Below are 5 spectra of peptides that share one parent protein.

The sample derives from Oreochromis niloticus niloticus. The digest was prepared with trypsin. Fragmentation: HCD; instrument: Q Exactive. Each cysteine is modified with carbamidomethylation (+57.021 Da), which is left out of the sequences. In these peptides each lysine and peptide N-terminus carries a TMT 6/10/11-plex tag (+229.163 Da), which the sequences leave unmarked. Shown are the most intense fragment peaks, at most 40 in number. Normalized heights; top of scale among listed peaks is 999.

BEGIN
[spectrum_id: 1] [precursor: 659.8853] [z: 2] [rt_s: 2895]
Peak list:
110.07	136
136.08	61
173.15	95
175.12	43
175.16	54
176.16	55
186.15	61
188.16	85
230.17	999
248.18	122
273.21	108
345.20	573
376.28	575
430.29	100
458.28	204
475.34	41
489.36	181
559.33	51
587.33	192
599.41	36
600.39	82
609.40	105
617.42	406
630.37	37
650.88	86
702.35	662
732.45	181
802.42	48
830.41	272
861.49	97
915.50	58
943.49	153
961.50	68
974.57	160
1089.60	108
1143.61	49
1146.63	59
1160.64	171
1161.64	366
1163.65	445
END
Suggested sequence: DLEDQLK
Match confidence: confident, 99%
Peak assignments: 376.28 = y1 | 489.36 = y2 | 617.42 = y3 | 732.45 = y4 | 861.49 = y5 | 974.57 = y6 | 345.20 = b1 | 458.28 = b2 | 587.33 = b3 | 702.35 = b4 | 830.41 = b5 | 943.49 = b6 | 599.41 = y3-H2O | 600.39 = y3-NH3 | 430.29 = a2 | 559.33 = a3 | 802.42 = a5 | 915.50 = a6 | 650.88 = precursor-H2O^2 | 230.17 = whole tag

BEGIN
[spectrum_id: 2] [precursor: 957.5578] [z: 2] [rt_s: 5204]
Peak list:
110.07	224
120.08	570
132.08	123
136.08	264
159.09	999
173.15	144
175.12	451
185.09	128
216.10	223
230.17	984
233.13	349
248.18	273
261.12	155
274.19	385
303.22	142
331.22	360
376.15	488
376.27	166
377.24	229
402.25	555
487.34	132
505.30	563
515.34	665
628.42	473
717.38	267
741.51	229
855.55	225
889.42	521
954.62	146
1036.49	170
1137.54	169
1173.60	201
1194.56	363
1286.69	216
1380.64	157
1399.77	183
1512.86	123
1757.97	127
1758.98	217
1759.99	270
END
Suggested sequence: TALLLNVINMQAEVR
Match confidence: confident, 99%
Peak assignments: 175.12 = y1 | 274.19 = y2 | 1173.60 = y10 | 1286.69 = y11 | 1399.77 = y12 | 1512.86 = y13 | 331.22 = b1 | 402.25 = b2 | 515.34 = b3 | 628.42 = b4 | 741.51 = b5 | 855.55 = b6 | 954.62 = b7 | 303.22 = a1 | 487.34 = a3 | 230.17 = whole tag

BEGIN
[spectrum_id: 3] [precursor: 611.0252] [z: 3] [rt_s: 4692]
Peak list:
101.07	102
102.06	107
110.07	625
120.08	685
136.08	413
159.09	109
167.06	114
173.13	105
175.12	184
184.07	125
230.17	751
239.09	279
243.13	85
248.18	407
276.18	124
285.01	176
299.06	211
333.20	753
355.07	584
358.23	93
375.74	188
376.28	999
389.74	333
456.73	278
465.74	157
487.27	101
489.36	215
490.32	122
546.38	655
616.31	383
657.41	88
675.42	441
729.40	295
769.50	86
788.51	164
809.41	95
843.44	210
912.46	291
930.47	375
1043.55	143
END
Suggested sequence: QEELNSLIEGIK
Match confidence: confident, 99%
Peak assignments: 376.28 = y1 | 489.36 = y2 | 546.38 = y3 | 675.42 = y4 | 788.51 = y5 | 358.23 = b1 | 487.27 = b2 | 616.31 = b3 | 729.40 = b4 | 843.44 = b5 | 930.47 = b6 | 1043.55 = b7 | 657.41 = y4-H2O | 912.46 = b6-H2O | 101.07 = Q immonium | 102.06 = E immonium | 230.17 = whole tag

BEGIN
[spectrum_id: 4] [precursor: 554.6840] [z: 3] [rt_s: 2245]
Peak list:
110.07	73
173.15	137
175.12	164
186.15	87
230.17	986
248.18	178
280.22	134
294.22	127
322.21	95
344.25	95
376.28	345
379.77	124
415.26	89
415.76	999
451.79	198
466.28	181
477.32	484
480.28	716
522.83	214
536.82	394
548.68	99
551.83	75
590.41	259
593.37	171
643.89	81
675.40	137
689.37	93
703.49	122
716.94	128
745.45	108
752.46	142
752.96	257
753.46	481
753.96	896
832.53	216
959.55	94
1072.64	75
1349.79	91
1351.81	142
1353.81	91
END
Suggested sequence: KQDELITK
Match confidence: confident, 99%
Peak assignments: 376.28 = y1 | 477.32 = y2 | 590.41 = y3 | 703.49 = y4 | 832.53 = y5 | 294.22 = b1^2 | 415.76 = b3^2 | 959.55 = b4 | 480.28 = b4^2 | 1072.64 = b5 | 536.82 = b5^2 | 593.37 = b6^2 | 643.89 = b7^2 | 548.68 = precursor-H2O^3 | 230.17 = whole tag

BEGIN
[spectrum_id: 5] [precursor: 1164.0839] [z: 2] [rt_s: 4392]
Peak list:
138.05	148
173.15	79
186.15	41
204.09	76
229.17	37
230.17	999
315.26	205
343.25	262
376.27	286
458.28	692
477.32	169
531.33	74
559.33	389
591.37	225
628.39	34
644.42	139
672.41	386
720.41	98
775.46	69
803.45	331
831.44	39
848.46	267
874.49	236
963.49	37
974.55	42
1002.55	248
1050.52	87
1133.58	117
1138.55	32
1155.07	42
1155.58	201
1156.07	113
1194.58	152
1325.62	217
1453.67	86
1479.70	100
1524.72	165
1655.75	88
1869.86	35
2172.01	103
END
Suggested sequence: IDTLMAQMGSSDQENTK
Match confidence: confident, 99%
Peak assignments: 376.27 = y1 | 477.32 = y2 | 591.37 = y3 | 720.41 = y4 | 848.46 = y5 | 963.49 = y6 | 1050.52 = y7 | 1194.58 = y9 | 1325.62 = y10 | 1453.67 = y11 | 1524.72 = y12 | 1655.75 = y13 | 1869.86 = y15 | 343.25 = b1 | 458.28 = b2 | 559.33 = b3 | 672.41 = b4 | 803.45 = b5 | 874.49 = b6 | 1002.55 = b7 | 1133.58 = b8 | 1479.70 = b12 | 831.44 = y5-NH3 | 315.26 = a1 | 531.33 = a3 | 644.42 = a4 | 775.46 = a5 | 974.55 = a7 | 1155.07 = precursor-H2O^2 | 1155.58 = precursor-NH3^2 | 230.17 = whole tag

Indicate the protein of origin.
Golgin subfamily A member 4 (si:ch211-14a17.10, A0A669CZR7).